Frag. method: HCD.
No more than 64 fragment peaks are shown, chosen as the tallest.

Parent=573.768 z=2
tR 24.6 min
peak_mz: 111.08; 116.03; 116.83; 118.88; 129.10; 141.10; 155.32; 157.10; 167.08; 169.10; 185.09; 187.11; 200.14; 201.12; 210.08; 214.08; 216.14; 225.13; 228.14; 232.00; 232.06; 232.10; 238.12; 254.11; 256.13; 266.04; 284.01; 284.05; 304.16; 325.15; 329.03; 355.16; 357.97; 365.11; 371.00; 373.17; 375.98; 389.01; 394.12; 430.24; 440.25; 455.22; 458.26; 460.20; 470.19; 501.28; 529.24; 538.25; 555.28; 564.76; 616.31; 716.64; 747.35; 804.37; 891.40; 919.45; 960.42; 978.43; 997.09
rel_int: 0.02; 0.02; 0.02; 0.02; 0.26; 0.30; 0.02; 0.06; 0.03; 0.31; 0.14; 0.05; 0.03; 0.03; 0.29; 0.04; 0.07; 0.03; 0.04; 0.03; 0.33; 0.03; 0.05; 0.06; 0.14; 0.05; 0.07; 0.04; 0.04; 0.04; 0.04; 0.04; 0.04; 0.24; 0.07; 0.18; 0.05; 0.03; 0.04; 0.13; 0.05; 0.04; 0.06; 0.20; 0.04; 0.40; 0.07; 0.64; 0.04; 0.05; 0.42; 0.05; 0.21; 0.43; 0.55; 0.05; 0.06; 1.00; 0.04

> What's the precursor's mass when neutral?
That works out to 1145.521 Da: (m/z − 1.00728) × 2.

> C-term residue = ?
A (alanine).

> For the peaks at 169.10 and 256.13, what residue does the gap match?
Subtraction gives 87.03, which matches the residue mass of serine (S) (87.03).

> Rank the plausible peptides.
#1 APSSGMDASRPA [confident, 99%]

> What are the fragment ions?
y10: 978.43
y11++: 538.25
y9: 891.40
y8: 804.37
y6: 616.31
y5: 501.28
b2: 169.10
a2: 141.10
y7: 747.35
internal PS: 185.09
b3: 256.13
y4: 430.24
b11++: 529.24
internal PS-CO: 157.10
b10: 960.42
y2: 187.11
b3-H2O: 238.12
precursor-H2O++: 564.76
b4-H2O: 325.15
a3: 228.14
internal SSG-H2O: 214.08
internal SSG: 232.10
internal PS-H2O: 167.08

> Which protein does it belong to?
Sodium/iodide cotransporter (SLC5A5, Q92911), residues 507 to 518.

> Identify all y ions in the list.
y2, y4, y5, y6, y7, y8, y9, y10 and y11.

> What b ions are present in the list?
b2, b3, b10 and b11.

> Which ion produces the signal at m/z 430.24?
m/z 430.24 corresponds to y4, i.e. the last 4 residues (SRPA), charge 1+.